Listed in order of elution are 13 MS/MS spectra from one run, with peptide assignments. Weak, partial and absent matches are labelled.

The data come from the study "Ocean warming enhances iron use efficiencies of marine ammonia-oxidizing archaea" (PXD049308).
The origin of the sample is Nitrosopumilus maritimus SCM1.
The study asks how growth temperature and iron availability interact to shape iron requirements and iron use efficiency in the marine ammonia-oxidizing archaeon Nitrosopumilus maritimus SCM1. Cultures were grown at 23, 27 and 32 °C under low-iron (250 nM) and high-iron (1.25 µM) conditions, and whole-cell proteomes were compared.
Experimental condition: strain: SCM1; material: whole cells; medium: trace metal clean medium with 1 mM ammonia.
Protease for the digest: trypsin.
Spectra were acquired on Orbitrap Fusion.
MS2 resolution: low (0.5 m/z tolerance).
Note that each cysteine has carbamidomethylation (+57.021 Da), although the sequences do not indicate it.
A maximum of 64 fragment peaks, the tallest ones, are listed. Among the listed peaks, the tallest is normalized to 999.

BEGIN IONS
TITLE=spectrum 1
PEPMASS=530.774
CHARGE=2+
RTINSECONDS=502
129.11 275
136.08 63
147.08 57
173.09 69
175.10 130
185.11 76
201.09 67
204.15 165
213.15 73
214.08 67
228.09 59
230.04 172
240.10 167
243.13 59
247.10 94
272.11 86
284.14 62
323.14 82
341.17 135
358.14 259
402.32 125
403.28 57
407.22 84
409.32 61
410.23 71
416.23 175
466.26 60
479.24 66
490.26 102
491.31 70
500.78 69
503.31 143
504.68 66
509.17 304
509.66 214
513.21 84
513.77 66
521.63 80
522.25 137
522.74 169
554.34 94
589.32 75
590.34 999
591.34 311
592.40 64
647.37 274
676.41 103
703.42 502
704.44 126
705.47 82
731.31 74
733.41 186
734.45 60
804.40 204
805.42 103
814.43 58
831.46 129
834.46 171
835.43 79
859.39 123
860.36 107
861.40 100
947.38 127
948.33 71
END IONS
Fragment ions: 175.10 y1 +R, 402.32 y3 +LN, 503.31 y4 +T, 590.34 y5 +S, 703.42 y6 +I, 831.46 y7 +Q, 416.23 y7++, 230.04 b2 +DN, 358.14 b3 +Q, 272.11 y2-NH3, 814.43 y7-NH3, 213.15 b2-NH3, 341.17 b3-NH3, 521.63 prec-H2O++, 591.34 y5 M+1, 704.44 y6 M+1
Shortlist:
  DNQISTLNR (prob. 0.99)
Precursor neutral mass: 1059.533 Da

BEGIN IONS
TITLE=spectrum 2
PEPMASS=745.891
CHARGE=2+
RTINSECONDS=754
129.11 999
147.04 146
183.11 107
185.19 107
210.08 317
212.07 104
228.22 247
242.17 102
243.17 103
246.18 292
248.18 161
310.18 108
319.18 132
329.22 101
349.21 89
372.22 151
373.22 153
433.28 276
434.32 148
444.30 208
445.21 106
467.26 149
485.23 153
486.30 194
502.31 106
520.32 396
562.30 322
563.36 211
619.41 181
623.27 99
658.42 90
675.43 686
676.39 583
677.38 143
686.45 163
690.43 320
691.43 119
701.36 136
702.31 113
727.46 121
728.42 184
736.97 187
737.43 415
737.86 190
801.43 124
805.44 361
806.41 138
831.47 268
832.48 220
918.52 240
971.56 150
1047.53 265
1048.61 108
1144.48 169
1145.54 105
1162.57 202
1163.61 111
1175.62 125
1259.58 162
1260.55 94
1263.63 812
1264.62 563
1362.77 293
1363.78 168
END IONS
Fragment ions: 147.04 y1 +K, 248.18 y2 +T, 349.21 y3 +T, 520.32 y5 +GN, 619.41 y6 +V, 690.43 y7 +A, 805.44 y8 +D, 918.52 y9 +I, 1047.53 y10 +E, 1162.57 y11 +D, 1263.63 y12 +T, 1362.77 y13 +V, 228.22 b2 +KV, 329.22 b3 +T, 444.30 b4 +D, 686.45 b6 +EI, 801.43 b7 +D, 971.56 b9 +AV, 486.30 b9++, 129.11 y1-H2O, 502.31 y5-H2O, 210.08 b2-H2O, 658.42 a6, 736.97 prec-H2O++, 691.43 y7 M+1, 806.41 y8 M+1, 1048.61 y10 M+1, 1163.61 y11 M+1, 1264.62 y12 M+1, 1363.78 y13 M+1
Shortlist:
  KVTDEIDAVGNTTK (prob. 0.99)
Precursor neutral mass: 1489.767 Da

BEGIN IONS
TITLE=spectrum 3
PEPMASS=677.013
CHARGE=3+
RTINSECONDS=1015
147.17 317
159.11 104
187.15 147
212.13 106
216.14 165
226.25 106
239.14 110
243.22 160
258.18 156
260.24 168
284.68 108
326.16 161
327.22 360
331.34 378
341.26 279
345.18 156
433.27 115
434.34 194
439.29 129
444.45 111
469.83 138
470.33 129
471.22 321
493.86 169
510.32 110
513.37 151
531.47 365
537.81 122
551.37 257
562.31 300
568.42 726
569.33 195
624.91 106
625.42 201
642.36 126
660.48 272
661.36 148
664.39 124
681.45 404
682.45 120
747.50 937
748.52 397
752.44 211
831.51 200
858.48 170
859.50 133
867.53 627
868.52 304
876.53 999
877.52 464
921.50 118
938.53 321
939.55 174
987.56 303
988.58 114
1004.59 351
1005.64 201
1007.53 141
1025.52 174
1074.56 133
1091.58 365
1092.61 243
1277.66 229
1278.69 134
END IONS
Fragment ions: 147.17 y1 +K, 260.24 y2 +I, 331.34 y3 +A, 444.45 y4 +I, 531.47 y5 +S, 660.48 y6 +E, 747.50 y7 +S, 876.53 y8 +E, 1004.59 y9 +Q, 1091.58 y10 +S, 1277.66 y12 +DA, 243.22 b2 +KN, 568.42 b5 +PNN, 284.68 b5++, 681.45 b6 +I, 341.26 b6++, 752.44 b7 +A, 867.53 b8 +D, 434.34 b8++, 938.53 b9 +A, 469.83 b9++, 1025.52 b10 +S, 858.48 y8-H2O, 493.86 y9-H2O++, 1074.56 y10-NH3, 226.25 b2-NH3, 551.37 b5-NH3, 664.39 b6-NH3, 921.50 b9-NH3, 1007.53 b10-H2O, 513.37 b10++ or y5-H2O, 569.33 b5 M+1, 661.36 y6 M+1, 682.45 b6 M+1, 748.52 y7 M+1, 868.52 b8 M+1, 877.52 y8 M+1, 939.55 b9 M+1, 1005.64 y9 M+1, 1092.61 y10 M+1, 1278.69 y12 M+1
Shortlist:
  KNPNNIADASQESESIAIK (prob. 0.99)
Precursor neutral mass: 2028.017 Da

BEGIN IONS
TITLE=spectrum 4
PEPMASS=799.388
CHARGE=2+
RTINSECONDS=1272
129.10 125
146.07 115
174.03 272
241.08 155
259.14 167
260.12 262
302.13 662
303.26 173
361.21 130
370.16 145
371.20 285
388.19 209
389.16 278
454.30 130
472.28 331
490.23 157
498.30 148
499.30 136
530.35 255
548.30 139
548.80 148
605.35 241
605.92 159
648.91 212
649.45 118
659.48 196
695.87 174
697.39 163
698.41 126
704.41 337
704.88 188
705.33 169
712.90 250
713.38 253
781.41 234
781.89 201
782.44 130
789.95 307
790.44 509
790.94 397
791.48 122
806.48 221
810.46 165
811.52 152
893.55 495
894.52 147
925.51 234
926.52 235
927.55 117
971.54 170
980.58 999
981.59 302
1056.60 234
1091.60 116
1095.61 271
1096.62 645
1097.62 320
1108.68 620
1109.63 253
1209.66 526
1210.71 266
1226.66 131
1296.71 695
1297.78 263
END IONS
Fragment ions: 303.26 y2 +RK, 530.35 y4 +NL, 659.48 y5 +E, 806.48 y6 +F, 893.55 y7 +S, 980.58 y8 +S, 1108.68 y9 +Q, 1209.66 y10 +T, 605.35 y10++, 1296.71 y11 +S, 648.91 y11++, 712.90 y12++ +Q, 174.03 b1 +[Acetyl]-M, 302.13 b2 +Q, 389.16 b3 +S, 490.23 b4 +T, 129.10 y1-H2O, 1091.60 y9-NH3, 371.20 b3-H2O, 472.28 b4-H2O, 146.07 a1, 361.21 a3, 790.44 prec-H2O++, 894.52 y7 M+1, 981.59 y8 M+1, 1109.63 y9 M+1, 1210.71 y10 M+1, 1297.78 y11 M+1
Shortlist:
  [Acetyl]-MQSTQSSFENLRK (prob. 0.99)
Precursor neutral mass: 1596.761 Da

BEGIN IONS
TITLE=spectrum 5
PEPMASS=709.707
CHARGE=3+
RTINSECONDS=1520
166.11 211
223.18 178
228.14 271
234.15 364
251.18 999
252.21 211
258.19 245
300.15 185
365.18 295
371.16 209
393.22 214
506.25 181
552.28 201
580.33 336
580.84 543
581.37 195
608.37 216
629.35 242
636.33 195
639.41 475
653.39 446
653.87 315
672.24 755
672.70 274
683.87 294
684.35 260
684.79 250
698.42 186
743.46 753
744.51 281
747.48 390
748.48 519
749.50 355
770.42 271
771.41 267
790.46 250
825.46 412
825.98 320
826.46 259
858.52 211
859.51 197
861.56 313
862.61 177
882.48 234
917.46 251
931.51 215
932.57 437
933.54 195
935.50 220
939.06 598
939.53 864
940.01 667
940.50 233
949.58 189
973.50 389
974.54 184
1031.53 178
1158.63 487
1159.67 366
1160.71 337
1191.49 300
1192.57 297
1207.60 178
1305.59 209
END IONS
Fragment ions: 743.46 y6, 858.52 y7 +D, 973.50 y8 +D, 1158.63 y10 +GK, 825.46 y15++, 939.06 y17++ +NI, 672.24 y18+++ +H, 251.18 b2 +LH, 365.18 b3 +N, 683.87 b13-H2O++, 223.18 a2, 629.35 y11++ or y5-NH3, 744.51 y6 M+1, 974.54 y8 M+1, 1159.67 y10 M+1
Shortlist:
  LHNIAGTYVGKDDPICVVR (prob. 0.90)
Precursor neutral mass: 2126.099 Da

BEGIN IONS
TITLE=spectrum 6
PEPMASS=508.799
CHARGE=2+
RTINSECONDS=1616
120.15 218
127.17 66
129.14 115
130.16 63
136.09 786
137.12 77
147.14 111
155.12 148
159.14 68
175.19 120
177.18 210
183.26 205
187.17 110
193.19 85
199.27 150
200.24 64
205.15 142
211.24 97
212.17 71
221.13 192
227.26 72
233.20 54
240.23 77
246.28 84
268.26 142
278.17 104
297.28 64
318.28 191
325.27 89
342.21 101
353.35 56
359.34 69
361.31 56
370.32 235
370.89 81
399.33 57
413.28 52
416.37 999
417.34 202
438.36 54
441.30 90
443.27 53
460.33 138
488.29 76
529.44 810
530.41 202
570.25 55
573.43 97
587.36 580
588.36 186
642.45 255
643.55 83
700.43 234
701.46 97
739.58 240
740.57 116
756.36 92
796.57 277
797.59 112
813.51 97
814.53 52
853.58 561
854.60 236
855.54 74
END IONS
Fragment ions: 175.19 y1 +R, 359.34 y3 +AL, 416.37 y4 +G, 529.44 y5 +I, 642.45 y6 +I, 739.58 y7 +P, 370.32 y7++, 796.57 y8 +G, 853.58 y9 +G, 221.13 b2 +YG, 278.17 b3 +G, 488.29 b5 +PI, 399.33 y4-NH3, 193.19 a2, 460.33 a5, 573.43 a6, 417.34 y4 M+1, 530.41 y5 M+1, 643.55 y6 M+1, 740.57 y7 M+1, 797.59 y8 M+1, 854.60 y9 M+1
Shortlist:
  YGGPIIGALR (prob. 0.99)
Precursor neutral mass: 1015.583 Da

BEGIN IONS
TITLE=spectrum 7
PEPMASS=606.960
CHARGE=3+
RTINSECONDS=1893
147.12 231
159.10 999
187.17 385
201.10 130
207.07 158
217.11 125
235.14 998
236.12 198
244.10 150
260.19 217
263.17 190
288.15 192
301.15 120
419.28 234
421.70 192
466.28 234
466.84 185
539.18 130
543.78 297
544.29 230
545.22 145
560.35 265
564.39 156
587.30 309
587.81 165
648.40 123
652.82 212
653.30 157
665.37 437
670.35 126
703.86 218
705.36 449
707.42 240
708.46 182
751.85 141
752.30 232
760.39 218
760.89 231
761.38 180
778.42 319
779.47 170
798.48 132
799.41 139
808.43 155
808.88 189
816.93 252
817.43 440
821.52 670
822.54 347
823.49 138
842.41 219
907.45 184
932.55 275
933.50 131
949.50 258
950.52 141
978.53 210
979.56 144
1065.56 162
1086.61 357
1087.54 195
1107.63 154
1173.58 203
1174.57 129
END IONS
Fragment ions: 288.15 y2 +IR, 419.28 y3 +M, 648.40 y6 +GGD, 705.36 y7 +G, 842.41 y8 +H, 421.70 y8++, 1086.61 y10 +PF, 543.78 y10++, 1173.58 y11 +S, 587.30 y11++, 652.82 y12++ +M, 760.39 y14++ +NT, 816.93 y15++ +L, 187.17 b2 +SV, 159.10 a2, 1087.54 y10 M+1, 1174.57 y11 M+1
Shortlist:
  SVLNTMSPFHGGGDMIR (prob. 0.99)
Precursor neutral mass: 1817.858 Da

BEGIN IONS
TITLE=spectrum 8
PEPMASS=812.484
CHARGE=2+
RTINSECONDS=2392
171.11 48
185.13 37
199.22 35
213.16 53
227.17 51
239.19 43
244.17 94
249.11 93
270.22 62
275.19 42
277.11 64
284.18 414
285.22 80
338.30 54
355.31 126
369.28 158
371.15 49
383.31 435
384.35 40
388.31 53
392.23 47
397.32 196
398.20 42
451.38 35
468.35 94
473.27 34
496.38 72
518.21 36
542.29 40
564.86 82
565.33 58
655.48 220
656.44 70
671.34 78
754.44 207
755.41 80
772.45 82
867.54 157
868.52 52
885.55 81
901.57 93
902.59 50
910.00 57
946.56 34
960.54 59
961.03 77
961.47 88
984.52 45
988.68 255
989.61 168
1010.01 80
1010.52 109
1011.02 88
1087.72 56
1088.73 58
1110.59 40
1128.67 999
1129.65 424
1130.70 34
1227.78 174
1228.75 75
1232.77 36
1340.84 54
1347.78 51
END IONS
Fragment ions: 244.17 y2 +PK, 1128.67 y10, 564.86 y10++, 1227.78 y11 +V, 1340.84 y12 +I, 171.11 b2 +IG, 284.18 b3 +I, 397.32 b4 +I, 496.38 b5 +V, 227.17 y2-NH3, 1110.59 y10-H2O, 369.28 a4, 468.35 a5, 398.20 b4 M+1, 1129.65 y10 M+1, 1228.75 y11 M+1
Shortlist:
  IGIIVPTTELETIPK (prob. 0.90)
Precursor neutral mass: 1622.953 Da

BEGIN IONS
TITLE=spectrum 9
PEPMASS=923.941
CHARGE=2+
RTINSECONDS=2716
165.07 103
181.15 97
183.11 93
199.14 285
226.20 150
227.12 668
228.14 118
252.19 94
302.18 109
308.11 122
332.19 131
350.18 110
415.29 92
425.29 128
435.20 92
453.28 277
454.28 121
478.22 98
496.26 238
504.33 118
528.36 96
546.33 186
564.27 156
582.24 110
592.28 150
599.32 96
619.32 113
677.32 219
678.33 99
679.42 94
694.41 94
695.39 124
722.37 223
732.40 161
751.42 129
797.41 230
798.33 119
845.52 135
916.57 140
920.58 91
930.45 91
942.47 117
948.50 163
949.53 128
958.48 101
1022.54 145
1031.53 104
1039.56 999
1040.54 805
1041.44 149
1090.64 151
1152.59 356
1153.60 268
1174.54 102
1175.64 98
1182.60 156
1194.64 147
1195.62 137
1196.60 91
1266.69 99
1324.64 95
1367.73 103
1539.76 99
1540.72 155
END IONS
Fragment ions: 504.33 y4, 942.47 y8, 1039.56 y9 +P, 1152.59 y10 +I, 350.18 b3 +DFS, 582.24 b5 +MT, 695.39 b6 +I, 797.41 y6-NH3, 1022.54 y9-NH3, 332.19 b3-H2O, 564.27 b5-H2O, 677.32 b6-H2O, 453.28 a4, 678.33 b6-H2O M+1, 798.33 y6-NH3 M+1, 1040.54 y9 M+1, 1153.60 y10 M+1
Shortlist:
  DFSMTIIPGAFYENNK (prob. 0.90)
Precursor neutral mass: 1845.867 Da

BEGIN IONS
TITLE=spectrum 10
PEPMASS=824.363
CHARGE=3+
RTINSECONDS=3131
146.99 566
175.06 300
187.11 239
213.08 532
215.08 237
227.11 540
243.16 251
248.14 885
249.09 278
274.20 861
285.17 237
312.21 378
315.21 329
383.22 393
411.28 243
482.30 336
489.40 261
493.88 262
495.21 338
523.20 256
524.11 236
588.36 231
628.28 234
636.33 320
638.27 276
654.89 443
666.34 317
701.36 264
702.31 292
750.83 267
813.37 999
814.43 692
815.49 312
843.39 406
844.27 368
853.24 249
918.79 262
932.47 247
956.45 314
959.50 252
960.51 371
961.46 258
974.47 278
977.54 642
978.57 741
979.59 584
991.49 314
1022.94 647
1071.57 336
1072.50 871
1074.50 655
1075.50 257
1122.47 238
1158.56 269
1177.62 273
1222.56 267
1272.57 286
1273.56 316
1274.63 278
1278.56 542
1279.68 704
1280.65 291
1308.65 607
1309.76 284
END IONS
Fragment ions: 146.99 y1 +Q, 248.14 y2 +T, 285.17 b3 +LGN, 977.54 b9, 489.40 b9++, 853.24 b15++, 974.47 b17++ +IE, 959.50 b9-H2O
Shortlist:
  LGNLDAFMDDHCNAMIEYLTQ (prob. 0.90)
Precursor neutral mass: 2470.067 Da

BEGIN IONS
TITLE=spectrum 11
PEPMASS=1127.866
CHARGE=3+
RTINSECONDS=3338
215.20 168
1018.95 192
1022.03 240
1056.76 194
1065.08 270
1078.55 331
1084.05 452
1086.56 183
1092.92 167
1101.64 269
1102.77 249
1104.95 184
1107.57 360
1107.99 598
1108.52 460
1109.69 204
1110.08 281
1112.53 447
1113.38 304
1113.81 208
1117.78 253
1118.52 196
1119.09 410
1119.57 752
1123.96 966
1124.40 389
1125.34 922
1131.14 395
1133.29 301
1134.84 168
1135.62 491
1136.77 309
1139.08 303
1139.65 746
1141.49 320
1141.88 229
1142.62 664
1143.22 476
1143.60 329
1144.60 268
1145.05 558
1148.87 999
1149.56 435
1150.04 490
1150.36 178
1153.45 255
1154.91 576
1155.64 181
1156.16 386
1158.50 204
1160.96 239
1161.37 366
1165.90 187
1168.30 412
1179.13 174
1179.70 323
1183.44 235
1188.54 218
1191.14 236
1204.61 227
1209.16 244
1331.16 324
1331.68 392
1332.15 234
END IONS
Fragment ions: 1107.57 y10, 1331.16 y23++, 215.20 a2
Shortlist:
  ELSEFDPDYCIIHLDQDIAPGGYGWVFPK (prob. 0.60)
Precursor neutral mass: 3380.576 Da

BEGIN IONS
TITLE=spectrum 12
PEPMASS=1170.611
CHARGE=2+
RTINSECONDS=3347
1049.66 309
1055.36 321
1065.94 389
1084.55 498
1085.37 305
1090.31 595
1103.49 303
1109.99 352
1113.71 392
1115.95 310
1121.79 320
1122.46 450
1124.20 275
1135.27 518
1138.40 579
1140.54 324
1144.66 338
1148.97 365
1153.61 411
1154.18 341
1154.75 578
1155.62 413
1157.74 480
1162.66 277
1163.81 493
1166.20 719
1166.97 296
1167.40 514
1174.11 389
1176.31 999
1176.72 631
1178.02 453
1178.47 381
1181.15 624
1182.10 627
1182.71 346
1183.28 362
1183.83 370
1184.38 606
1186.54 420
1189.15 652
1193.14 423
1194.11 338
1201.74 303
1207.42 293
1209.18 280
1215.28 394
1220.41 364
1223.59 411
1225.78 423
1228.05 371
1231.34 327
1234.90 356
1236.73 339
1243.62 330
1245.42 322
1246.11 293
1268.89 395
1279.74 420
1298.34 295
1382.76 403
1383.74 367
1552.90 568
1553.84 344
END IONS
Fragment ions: 1049.66 y10, 1162.66 y11 +L, 1382.76 y13 +GY, 1552.90 y15 +GL, 1383.74 y13 M+1, 1553.84 y15 M+1
Shortlist:
  SLNQTMIGLGYLEALNSSLTSK (prob. 0.60)
Precursor neutral mass: 2339.207 Da

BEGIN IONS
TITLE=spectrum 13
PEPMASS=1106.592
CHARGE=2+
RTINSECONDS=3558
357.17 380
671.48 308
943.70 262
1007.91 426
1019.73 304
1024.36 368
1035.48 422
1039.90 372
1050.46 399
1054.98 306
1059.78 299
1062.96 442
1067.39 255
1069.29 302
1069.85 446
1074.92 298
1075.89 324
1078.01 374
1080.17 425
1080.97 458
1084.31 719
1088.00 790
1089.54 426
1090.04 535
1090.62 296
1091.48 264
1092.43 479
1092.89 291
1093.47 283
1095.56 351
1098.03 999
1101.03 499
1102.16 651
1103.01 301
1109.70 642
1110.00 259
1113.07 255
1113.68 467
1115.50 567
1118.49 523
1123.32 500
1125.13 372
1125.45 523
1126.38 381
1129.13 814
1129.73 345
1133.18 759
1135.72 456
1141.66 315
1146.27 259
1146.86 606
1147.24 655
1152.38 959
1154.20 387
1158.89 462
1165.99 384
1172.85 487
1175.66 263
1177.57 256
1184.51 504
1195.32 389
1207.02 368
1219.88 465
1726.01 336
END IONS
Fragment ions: 671.48 y6, 357.17 b3 +EQV, 1098.03 prec-H2O++
Shortlist:
  EQVMPLLEAIMSAQPTVNIK (prob. 0.60)
Precursor neutral mass: 2211.169 Da